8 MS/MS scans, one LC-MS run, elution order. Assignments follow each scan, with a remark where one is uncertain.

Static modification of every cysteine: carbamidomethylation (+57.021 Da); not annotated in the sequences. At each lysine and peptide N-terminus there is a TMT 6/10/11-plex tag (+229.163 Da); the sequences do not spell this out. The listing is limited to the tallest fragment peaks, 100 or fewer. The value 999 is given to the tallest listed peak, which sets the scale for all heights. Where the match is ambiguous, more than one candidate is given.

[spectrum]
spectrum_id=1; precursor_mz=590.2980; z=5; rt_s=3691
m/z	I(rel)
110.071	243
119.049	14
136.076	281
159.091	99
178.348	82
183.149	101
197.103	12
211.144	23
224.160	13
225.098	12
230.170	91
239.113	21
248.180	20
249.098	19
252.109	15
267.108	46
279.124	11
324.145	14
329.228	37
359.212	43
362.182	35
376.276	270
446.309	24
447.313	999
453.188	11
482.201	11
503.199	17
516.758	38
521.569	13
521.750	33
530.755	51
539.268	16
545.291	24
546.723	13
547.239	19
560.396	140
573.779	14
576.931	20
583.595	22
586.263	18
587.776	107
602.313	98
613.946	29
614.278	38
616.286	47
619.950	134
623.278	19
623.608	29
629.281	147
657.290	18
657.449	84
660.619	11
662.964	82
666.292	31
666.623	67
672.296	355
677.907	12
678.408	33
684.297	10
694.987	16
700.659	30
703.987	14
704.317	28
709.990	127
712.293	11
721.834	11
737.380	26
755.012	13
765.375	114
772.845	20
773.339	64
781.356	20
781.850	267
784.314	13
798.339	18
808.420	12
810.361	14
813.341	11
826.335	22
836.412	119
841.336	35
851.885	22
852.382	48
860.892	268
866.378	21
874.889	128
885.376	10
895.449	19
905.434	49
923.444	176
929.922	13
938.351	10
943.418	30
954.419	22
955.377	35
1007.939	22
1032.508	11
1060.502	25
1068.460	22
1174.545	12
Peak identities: immonium H 110.071, immonium Y 136.076, immonium W 159.091, int PI-CO 183.149, int SH-CO 197.103, int PI 211.144, y2++ 224.160, int SH 225.098, intact tag 230.170, int HE-CO 239.113, int HE-H2O 249.098, int HN 252.109, int HE 267.108, int HW 324.145, y4++ 329.228, b1+ 359.212, y1+ 376.276, y2+ 447.313, int WHE 453.188, b12+++ 521.569, b7-H2O++ 521.750, b7++ 530.755, b2+ 545.291, y3+ 560.396, b13+++ 583.595, b8++ 587.776, b3+ 602.313, b9++ 616.286, b14+++ 629.281, y4+ 657.449, b15+++ 672.296, b11-H2O++ 704.317, b16+++ 709.990, a4+ 737.380, b4+ 765.375, b12-H2O++ 772.845, b12-NH3++ 773.339, b12++ 781.850, int PD(-18.01)HWHE 784.314, a5+ 808.420, b5+ 836.412, b13-NH3++ 866.378, b13++ 874.889, a6+ 895.449, b6-H2O+ 905.434, b6+ 923.444, b14++ 943.418, b15++ 1007.939, a7+ 1032.508, b7+ 1060.502, b8+ 1174.545
Leading candidate: EWGYASHNGPD(-18.01)HWHELYPIAK (highly likely)
Elemental formula: C133[13C]8H193N33[15N]2O35
Calculated mass: 2946.4607 Da
Explained intensity: 76%
Precursor neutral mass: 2946.454 Da
Residues the ladder does not order: P10-H12

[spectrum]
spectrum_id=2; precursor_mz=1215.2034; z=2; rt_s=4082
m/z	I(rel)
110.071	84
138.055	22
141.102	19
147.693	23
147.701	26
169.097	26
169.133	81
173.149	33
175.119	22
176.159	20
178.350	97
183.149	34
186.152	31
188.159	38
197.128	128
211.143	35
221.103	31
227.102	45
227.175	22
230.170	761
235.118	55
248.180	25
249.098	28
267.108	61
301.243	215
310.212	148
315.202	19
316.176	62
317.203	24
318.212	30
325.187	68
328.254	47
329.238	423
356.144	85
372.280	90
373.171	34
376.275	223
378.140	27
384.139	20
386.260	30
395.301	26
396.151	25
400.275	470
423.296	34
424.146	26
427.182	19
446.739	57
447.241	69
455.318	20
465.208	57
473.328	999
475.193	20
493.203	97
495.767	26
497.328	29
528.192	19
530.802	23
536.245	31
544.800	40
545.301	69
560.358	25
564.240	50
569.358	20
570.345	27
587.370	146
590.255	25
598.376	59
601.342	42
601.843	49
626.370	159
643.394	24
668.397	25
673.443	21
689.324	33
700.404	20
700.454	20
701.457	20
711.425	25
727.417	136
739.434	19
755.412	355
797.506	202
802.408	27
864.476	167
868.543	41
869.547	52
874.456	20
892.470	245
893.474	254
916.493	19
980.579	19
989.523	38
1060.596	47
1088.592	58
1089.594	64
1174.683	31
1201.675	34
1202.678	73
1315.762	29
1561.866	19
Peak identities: immonium H 110.071, int AP-CO 141.102, int AP 169.097, int PI-CO 183.149, int PI 211.143, int PE 227.102, int IL 227.175, intact tag 230.170, int HP 235.118, int EH-H2O 249.098, int EH 267.108, a1+ 301.243, int PLN 325.187, b1+ 329.238, int PEE 356.144, a2+ 372.280, y1+ 376.275, int EEH-H2O 378.140, int EEH 396.151, b2+ 400.275, int APEE 427.182, y2-H2O+ 455.318, y2+ 473.328, int PEEH 493.203, b3+ 497.328, y3-H2O+ 569.358, y3-NH3+ 570.345, y3+ 587.370, int PEEHP 590.255, a4+ 598.376, b4+ 626.370, y4+ 700.454, y4+ M+1 701.457, a5+ 727.417, b5+ 755.412, y5+ 797.506, a6+ 864.476, y6+ 868.543, y6+ M+1 869.547, b6-H2O+ 874.456, b6+ 892.470, b6+ M+1 893.474, b7+ 989.523
Leading candidate: VAPEEHPILLTEAPLNPK with an M+3 precursor (almost certain)
Elemental formula: C106[13C]8H186N24[15N]2O31
Calculated mass: 2425.3986 Da
Explained intensity: 73%
Precursor neutral mass: 2428.392 Da (M+3 peak)
Residues the ladder does not order: I8-E12

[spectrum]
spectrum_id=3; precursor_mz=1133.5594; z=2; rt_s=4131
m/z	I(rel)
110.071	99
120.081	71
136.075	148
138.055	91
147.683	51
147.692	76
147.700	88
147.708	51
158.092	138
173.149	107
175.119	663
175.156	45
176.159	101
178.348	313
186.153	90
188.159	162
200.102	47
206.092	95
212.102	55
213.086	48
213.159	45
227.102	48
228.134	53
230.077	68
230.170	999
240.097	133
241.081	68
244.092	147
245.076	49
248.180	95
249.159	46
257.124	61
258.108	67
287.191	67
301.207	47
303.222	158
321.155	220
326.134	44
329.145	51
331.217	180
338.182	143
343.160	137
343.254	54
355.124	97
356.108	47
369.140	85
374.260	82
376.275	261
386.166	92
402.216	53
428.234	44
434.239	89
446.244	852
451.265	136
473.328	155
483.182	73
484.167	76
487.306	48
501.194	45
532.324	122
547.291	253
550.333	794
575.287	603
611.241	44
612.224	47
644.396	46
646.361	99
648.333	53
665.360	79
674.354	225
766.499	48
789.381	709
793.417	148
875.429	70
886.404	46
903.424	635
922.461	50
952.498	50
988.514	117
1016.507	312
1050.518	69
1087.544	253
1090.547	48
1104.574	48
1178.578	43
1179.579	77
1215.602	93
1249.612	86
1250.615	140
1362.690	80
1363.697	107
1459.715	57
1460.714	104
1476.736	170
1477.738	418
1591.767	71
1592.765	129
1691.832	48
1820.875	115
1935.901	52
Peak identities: immonium Y 136.075, y1-NH3+ 158.092, y1+ 175.119, int AQ 200.102, int VL 213.159, int NL 228.134, int DN 230.077, intact tag 230.170, int QE-H2O 240.097, int QD 244.092, int DE 245.076, int QQ 257.124, int QE 258.108, a1+ 303.222, y2-NH3+ 321.155, int VDN 329.145, b1+ 331.217, y2+ 338.182, int DNL 343.160, int QQE 386.166, b2-H2O+ 428.234, y3-NH3+ 434.239, b2+ 446.244, y3+ 451.265, int QEQD 501.194, y4-H2O+ 532.324, a3+ 547.291, y4+ 550.333, b3+ 575.287, a4+ 646.361, y5-NH3+ 648.333, y5+ 665.360, b4+ 674.354, b5+ 789.381, y6+ 793.417, a6+ 875.429, b6-NH3+ 886.404, b6+ 903.424, y7+ 922.461, a7+ 988.514, b7+ 1016.507, y8+ 1050.518, b8+ 1087.544, y9+ 1178.578, y9+ M+1 1179.579, b9+ 1215.602, y10+ 1249.612, y10+ M+1 1250.615, y11+ 1362.690, y11+ M+1 1363.697, y12-NH3+ 1459.715, y12-NH3+ M+1 1460.714, y12+ 1476.736, y12+ M+1 1477.738, y13+ 1591.767, y13+ M+1 1592.765
Leading candidate: TDEVDNLAQQEQDVLYR with an M+1 precursor (highly likely)
Elemental formula: C93[13C]4H154N25[15N]O36
Calculated mass: 2264.1124 Da
Explained intensity: 76%
Precursor neutral mass: 2265.104 Da (M+1 peak)
Residues the ladder does not order: none

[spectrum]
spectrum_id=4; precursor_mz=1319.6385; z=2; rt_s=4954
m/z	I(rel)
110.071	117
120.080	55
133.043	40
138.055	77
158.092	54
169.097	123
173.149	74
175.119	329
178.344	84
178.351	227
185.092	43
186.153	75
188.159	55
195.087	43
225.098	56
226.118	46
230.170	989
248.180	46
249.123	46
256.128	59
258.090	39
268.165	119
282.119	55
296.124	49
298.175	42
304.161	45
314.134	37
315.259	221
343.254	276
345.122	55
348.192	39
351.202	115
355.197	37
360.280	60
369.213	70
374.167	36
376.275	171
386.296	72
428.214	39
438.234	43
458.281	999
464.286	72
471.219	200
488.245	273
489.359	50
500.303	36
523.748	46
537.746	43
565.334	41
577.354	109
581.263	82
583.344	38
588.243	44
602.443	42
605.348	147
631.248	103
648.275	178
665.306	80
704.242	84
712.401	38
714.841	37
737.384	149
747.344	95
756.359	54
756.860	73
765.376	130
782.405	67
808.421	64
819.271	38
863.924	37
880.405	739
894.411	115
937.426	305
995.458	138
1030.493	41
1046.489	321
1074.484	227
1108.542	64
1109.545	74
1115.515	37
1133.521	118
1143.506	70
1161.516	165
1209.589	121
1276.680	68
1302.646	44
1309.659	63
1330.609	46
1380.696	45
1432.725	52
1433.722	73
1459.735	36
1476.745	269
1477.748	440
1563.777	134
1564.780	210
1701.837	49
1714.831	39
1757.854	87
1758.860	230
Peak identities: immonium H 110.071, immonium F 120.080, immonium C(cam) 133.043, y1-NH3+ 158.092, int PA 169.097, y1+ 175.119, int SP 185.092, int GH 195.087, int HS 225.098, intact tag 230.170, int TF 249.123, int SPA 256.128, int CP 258.090, int PAV 268.165, int GHS 282.119, int PSE-H2O 296.124, y2+ 304.161, int PSE 314.134, a1+ 315.259, b1+ 343.254, int CPS 345.122, int TFV 348.192, int SPAV 355.197, int PAVT 369.213, y3-NH3+ 374.167, b2+ 458.281, y4-NH3+ 471.219, y4+ 488.245, a3+ 577.354, int PAVTIT 583.344, b3+ 605.348, y5-NH3+ 631.248, y5+ 648.275, b10++ 665.306, b11++ 714.841, a4+ 737.384, y6+ 747.344, b12-H2O++ 756.359, b12-H2O++ M+1 756.860, b4+ 765.376, b5+ 880.405, y7+ 894.411, b6+ 937.426, y8+ 995.458, a7+ 1046.489, b7+ 1074.484, y9+ 1108.542, y9+ M+1 1109.545, a8+ 1133.521, b8-H2O+ 1143.506, b8+ 1161.516, y10+ 1209.589, y13+ 1476.745, y13+ M+1 1477.748, y14+ 1563.777, y14+ M+1 1564.780, y16+ 1757.854, y16+ M+1 1758.860
Leading candidate: LDFCDGHSPAVTITFVCPSER with an M+1 precursor (almost certain)
Elemental formula: C112[13C]4H178N29[15N]O36S2
Calculated mass: 2636.2566 Da
Explained intensity: 79%
Precursor neutral mass: 2637.262 Da (M+1 peak)
Residues the ladder does not order: P9-A10, P18-S19

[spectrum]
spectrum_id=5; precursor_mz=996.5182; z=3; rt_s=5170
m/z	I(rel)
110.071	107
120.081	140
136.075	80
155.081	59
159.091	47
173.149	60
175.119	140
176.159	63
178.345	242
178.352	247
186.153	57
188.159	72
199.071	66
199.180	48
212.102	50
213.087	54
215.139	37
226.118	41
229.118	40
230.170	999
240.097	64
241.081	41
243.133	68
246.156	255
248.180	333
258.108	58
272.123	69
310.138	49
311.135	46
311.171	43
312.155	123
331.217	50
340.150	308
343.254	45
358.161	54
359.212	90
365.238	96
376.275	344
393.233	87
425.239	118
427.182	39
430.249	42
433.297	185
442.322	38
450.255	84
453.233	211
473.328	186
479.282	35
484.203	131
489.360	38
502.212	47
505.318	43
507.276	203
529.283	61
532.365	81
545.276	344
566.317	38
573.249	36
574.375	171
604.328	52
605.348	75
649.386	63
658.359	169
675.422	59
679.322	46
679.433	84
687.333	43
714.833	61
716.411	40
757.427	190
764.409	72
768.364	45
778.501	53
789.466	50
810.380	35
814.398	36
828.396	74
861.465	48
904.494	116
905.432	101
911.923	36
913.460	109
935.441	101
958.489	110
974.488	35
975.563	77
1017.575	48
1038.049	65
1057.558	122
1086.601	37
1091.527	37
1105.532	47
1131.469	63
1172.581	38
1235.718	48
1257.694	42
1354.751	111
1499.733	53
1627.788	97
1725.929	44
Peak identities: none made
Leading candidate: no reliable match
Precursor neutral mass: 2986.533 Da

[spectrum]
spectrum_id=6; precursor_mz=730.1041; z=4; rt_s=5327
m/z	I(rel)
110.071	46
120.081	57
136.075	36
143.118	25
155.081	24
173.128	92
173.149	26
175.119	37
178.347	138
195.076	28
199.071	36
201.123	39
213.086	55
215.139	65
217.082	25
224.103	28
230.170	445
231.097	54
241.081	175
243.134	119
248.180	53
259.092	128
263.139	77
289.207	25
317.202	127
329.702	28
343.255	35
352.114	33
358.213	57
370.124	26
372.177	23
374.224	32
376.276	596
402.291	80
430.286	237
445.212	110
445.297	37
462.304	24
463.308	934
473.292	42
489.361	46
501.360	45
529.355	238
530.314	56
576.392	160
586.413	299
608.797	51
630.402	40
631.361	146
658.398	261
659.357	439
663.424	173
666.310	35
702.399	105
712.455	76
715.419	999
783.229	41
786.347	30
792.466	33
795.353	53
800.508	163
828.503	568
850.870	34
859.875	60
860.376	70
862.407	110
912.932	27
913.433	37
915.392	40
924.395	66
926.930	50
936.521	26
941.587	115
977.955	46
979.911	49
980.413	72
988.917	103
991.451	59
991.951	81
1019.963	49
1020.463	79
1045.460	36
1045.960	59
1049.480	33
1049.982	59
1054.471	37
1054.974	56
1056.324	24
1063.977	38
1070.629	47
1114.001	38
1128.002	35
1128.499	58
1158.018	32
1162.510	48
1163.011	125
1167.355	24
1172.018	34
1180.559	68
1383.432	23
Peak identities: int SI-CO 173.128, int SE-H2O 199.071, int SI 201.123, int IE-CO 215.139, int SE 217.082, intact tag 230.170, int EE-CO 231.097, int EE-H2O 241.081, int IE 243.134, int EE 259.092, a1+ 289.207, b1+ 317.202, int IEE 372.177, y1+ 376.276, a2+ 402.291, b2+ 430.286, y2-H2O+ 445.297, y2+ 463.308, a3+ 501.360, b3+ 529.355, y3+ 576.392, a4+ 630.402, b4+ 658.398, y4+ 663.424, y10++ 666.310, b5+ 715.419, y12-H2O++ 786.347, y5+ 792.466, y12++ 795.353, a6+ 800.508, b6+ 828.503, y13-H2O++ 850.870, y13++ 859.875, y13++ M+1 860.376, y14-H2O++ 915.392, y14++ 924.395, y7+ 936.521, b7+ 941.587, y15-H2O++ 979.911, y15-NH3++ 980.413, y15++ 988.917, y16++ 1045.460, y16++ M+1 1045.960, b8+ 1070.629
Leading candidate: SIVEGIIEEEEEDEEGSESISK with a sodium ion in place of a proton (+21.982 Da); the site is not settled (highly likely)
Precursor neutral mass: 2916.387 Da

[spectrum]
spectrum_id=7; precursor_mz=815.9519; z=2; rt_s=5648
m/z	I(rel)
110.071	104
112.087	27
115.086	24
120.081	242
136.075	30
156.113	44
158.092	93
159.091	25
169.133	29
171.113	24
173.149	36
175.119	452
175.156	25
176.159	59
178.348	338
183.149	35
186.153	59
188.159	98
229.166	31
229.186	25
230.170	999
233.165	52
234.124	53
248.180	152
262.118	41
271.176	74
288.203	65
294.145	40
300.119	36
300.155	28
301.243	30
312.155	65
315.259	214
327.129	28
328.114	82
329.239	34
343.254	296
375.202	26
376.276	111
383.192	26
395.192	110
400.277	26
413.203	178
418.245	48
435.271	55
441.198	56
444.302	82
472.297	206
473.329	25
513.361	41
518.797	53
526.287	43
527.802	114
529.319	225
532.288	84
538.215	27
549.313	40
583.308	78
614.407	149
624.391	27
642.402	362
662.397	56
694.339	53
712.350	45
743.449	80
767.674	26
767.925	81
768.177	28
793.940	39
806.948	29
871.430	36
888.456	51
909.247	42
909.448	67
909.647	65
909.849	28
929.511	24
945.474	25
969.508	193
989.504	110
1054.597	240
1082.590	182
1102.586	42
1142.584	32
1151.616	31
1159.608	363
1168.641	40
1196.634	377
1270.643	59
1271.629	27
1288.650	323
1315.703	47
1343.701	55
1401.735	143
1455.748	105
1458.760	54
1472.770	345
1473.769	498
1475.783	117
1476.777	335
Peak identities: immonium R-NH3 112.087, immonium F 120.081, y1-NH3+ 158.092, int GL 171.113, y1+ 175.119, intact tag 230.170, int NF-CO 234.124, int NF 262.118, y2-NH3+ 271.176, y2+ 288.203, int LTD(-18.01)-H2O 294.145, int EGL 300.155, int LTD(-18.01) 312.155, a1+ 315.259, int TD(-18.01)E 328.114, b1+ 343.254, int INF 375.202, y3-NH3+ 418.245, y3+ 435.271, int LTD(-18.01)E 441.198, a2+ 444.302, b2+ 472.297, b3+ 529.319, y4-NH3+ 532.288, y4+ 549.313, a4+ 614.407, b4-H2O+ 624.391, b4+ 642.402, y5+ 662.397, b5+ 743.449, precursor-H2O++ 806.948, y7-NH3+ 871.430, y7+ 888.456, b7+ 969.508, y8+ 989.504, a8+ 1054.597, b8+ 1082.590, y9+ 1102.586, y10-NH3+ 1142.584, y10+ 1159.608, a9+ 1168.641, b9+ 1196.634, y11-H2O+ 1270.643, y11-NH3+ 1271.629, y11+ 1288.650, a10+ 1315.703, b10+ 1343.701
Leading candidate: LEGLTD(-18.01)EINFLR (highly likely); or LEGLTDE(-18.01)INFLR (less likely)
Elemental formula: C71[13C]4H120N17[15N]O22
Calculated mass: 1629.8929 Da
Explained intensity: 60%
Precursor neutral mass: 1629.889 Da
Residues the ladder does not order: D6-E7

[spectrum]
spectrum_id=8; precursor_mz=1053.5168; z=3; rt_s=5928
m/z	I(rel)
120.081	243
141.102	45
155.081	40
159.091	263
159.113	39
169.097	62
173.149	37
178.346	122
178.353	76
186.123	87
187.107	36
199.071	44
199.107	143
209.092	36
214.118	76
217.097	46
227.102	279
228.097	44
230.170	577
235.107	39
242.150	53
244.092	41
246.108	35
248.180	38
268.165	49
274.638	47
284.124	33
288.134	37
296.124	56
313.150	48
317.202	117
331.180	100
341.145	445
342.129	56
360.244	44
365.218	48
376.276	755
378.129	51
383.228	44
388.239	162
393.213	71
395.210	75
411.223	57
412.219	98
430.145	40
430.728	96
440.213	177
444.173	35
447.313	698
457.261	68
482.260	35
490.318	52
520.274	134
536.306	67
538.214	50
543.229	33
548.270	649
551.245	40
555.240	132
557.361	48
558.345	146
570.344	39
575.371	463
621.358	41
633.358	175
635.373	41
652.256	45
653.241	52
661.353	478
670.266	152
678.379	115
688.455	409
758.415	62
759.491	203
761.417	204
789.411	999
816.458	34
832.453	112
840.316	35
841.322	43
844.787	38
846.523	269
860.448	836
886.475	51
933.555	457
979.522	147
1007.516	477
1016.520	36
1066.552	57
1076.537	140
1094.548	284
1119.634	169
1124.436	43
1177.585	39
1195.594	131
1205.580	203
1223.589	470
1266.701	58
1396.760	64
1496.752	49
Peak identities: immonium F 120.081, immonium W 159.091, int NV-CO 186.123, int EP-CO 199.107, int EP-H2O 209.092, int NV 214.118, int FS-H2O 217.097, int EP 227.102, int SSA-H2O 228.097, intact tag 230.170, int FS 235.107, int LQ 242.150, int EN 244.092, int SSA 246.108, b1+ 317.202, int PEN 341.145, a2+ 360.244, y1+ 376.276, int DDF 378.129, b2+ 388.239, int PENV 440.213, int NVDD 444.173, y2+ 447.313, a3+ 520.274, b3+ 548.270, int PENVD 555.240, y3-H2O+ 557.361, y3-NH3+ 558.345, y3+ 575.371, a4+ 633.358, b4+ 661.353, int PENVDD 670.266, y4+ 688.455, y5+ 759.491, a5+ 761.417, b5+ 789.411, a6+ 832.453, y6+ 846.523, b6+ 860.448, y7+ 933.555, a7+ 979.522, b7+ 1007.516, a8+ 1066.552, b8+ 1094.548, y8+ 1119.634, a9+ 1195.594, b9-H2O+ 1205.580, b9+ 1223.589, y9+ 1266.701, y11+ 1496.752
Leading candidate: SACLQAFSEPENVDDFWSSALQAK (almost certain)
Elemental formula: C134[13C]8H214N32[15N]2O45S
Calculated mass: 3157.5432 Da
Explained intensity: 82%
Precursor neutral mass: 3157.529 Da
Residues the ladder does not order: P10-V13

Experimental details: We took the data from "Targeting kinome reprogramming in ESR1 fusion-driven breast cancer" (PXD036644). Species in the dataset: Homo sapiens and Mus musculus. Recorded for this sample: material: patient-derived xenograft tumor; clinical group: ER-positive breast cancer; fraction: 05. Digestion of the proteins employed trypsin. Fragmentation: HCD; instrument: LTQ Orbitrap.